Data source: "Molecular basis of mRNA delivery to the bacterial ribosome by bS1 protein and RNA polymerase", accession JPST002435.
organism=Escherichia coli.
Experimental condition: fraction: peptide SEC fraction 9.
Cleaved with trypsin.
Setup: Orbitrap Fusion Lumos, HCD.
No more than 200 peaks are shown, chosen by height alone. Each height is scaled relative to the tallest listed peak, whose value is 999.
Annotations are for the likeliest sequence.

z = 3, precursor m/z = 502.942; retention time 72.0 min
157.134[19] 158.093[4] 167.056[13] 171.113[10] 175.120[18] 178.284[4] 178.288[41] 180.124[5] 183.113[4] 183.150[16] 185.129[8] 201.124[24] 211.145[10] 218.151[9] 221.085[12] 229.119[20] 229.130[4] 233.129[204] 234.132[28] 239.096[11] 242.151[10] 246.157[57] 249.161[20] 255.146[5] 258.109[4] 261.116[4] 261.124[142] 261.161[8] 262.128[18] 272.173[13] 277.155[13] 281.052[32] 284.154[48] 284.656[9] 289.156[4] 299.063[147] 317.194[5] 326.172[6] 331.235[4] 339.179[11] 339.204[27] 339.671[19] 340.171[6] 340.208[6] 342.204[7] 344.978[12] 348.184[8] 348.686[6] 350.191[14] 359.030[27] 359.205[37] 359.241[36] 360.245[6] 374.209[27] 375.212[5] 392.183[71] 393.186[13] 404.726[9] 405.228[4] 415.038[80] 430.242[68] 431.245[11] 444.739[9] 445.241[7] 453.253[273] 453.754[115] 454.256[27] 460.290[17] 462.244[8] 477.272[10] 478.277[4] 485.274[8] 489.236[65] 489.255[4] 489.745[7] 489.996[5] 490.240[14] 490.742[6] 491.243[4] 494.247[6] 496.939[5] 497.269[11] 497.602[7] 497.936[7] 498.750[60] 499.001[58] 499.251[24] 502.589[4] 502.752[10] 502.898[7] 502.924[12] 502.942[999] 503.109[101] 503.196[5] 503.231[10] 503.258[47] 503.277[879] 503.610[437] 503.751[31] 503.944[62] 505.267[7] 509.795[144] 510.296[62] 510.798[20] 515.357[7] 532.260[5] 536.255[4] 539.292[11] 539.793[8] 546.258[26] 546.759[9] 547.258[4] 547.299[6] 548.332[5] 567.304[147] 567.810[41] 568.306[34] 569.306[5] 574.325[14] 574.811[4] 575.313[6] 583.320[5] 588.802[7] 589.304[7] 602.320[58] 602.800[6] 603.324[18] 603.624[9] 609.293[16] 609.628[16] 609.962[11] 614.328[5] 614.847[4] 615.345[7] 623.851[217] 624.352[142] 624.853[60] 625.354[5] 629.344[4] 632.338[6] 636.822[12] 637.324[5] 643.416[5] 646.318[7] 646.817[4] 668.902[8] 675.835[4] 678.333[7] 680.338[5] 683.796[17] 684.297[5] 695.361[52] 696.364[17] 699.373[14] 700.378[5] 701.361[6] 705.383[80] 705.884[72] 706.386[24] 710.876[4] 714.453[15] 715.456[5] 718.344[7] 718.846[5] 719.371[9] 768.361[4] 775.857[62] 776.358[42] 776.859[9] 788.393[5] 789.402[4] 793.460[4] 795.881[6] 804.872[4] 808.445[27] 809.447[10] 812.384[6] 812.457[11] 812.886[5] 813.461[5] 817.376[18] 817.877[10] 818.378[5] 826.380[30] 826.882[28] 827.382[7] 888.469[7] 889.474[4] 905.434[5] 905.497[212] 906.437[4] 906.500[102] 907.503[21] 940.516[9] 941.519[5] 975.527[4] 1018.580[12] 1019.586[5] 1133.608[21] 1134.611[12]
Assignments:
158.09  y1-NH3
175.12  y1
183.15  internal-IP-CO
201.12  internal-LD-CO
211.15  internal-IP
229.12  internal-LD
233.13  a2
234.13  a2 iso1
242.15  internal-LQ
249.16  internal-YL-CO
255.15  y2-NH3
261.12  b2
262.13  b2 iso1
272.17  y2
277.16  internal-YL
284.15  y5++
284.66  y5++ iso1
326.17  internal-DIP
339.18  y6-H2O++
339.20  internal-PLQ
339.67  y6-NH3++
340.17  y6-NH3++ iso1
340.21  internal-PLQ iso1
342.20  internal-LDI
348.18  y6++
348.69  y6++ iso1
359.21  y3
374.21  b3
375.21  b3 iso1
392.18  internal-YLD
393.19  internal-HASP
404.73  y7++
405.23  y7++ iso1
430.24  y4
431.25  y4 iso1
444.74  y8-NH3++
445.24  y8-NH3++ iso1
453.25  y8++
453.75  y8++ iso1
454.26  y8++ iso2
489.24  b4
496.94  precursor-H2O+++
497.27  precursor-NH3+++
497.60  precursor-NH3+++ iso1
497.94  precursor-NH3+++ iso2
502.94  precursor+++
505.27  internal-YLDI
509.80  y9++
510.30  y9++ iso1
510.80  y9++ iso2
539.29  b9++
539.79  b9++ iso1
547.30  internal-PLQHA
567.30  y5
568.31  y5 iso1
569.31  y5 iso2
574.33  a5
574.81  b10++
575.31  b10++ iso1
602.32  b5
603.32  b5 iso1
614.85  y11-H2O++
623.85  y11++
624.35  y11++ iso1
624.85  y11++ iso2
625.35  y11++ iso3
678.33  y6-NH3
695.36  y6
696.36  y6 iso1
699.37  b6
700.38  b6 iso1
705.38  y12++
705.88  y12++ iso1
706.39  y12++ iso2
808.45  y7
809.45  y7 iso1
812.46  b7
813.46  b7 iso1
888.47  y8-NH3
889.47  y8-NH3 iso1
905.50  y8
906.50  y8 iso1
907.50  y8 iso2
940.52  b8
941.52  b8 iso1
1018.58  y9
1019.59  y9 iso1
1133.61  y10
1134.61  y10 iso1
Proposed peptide: PYLDIPLQHASPR
Probability correct: 0.99
Intensity explained: 58% | Bond coverage: 12 of 12 | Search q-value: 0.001 | Species: Escherichia coli | Specificity: one end was not made by the enzyme